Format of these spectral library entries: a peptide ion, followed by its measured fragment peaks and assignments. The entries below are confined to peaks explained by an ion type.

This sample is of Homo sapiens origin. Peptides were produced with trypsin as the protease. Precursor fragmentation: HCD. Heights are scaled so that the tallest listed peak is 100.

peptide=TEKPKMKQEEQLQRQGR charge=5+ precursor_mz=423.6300
[175.120,20] = y1
[203.103,20] = a2
[226.155,52] = internal KP
[232.140,14] = y2
[314.170,23] = y5-NH3^2
[322.683,40] = y5^2
[357.195,15] = internal PKM
[360.199,18] = y3
[379.226,87] = y6^2
[420.228,23] = parent-NH3^5
[434.741,58] = y7-NH3^2
[443.254,73] = y7^2
[498.770,20] = y8-H2O^2
[499.269,26] = y4-NH3
[507.778,37] = y8^2
[553.628,17] = y13^3
[572.297,43] = y9^2
[585.981,100] = y14^3
[627.813,29] = y10-NH3^2
[636.327,42] = y10^2
[700.376,35] = y11^2
[757.383,18] = y12-NH3^2
[765.895,58] = y12^2
Chance of being right: 99%

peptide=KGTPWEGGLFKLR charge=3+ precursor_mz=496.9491
[102.055,23] = E immonium
[120.081,84] = F immonium
[159.091,50] = W immonium
[169.096,11] = b2-NH3
[175.119,43] = y1
[186.123,28] = b2
[256.144,35] = internal PW-CO
[282.186,29] = y4^2
[284.140,26] = internal PW
[287.171,12] = b3
[288.202,34] = y2
[395.750,40] = y7^2
[413.184,11] = internal PWE
[416.296,45] = y3
[491.274,79] = parent-NH3^3
[563.365,74] = y4
[570.297,24] = b5
[601.836,100] = y10^2
[671.867,14] = y12-H2O^2
[676.445,10] = y5
[680.871,24] = y12^2
[733.470,25] = y6
[790.492,92] = y7
[813.385,25] = b8
[919.536,52] = y8
[1105.618,23] = y9
Chance of being right: 99%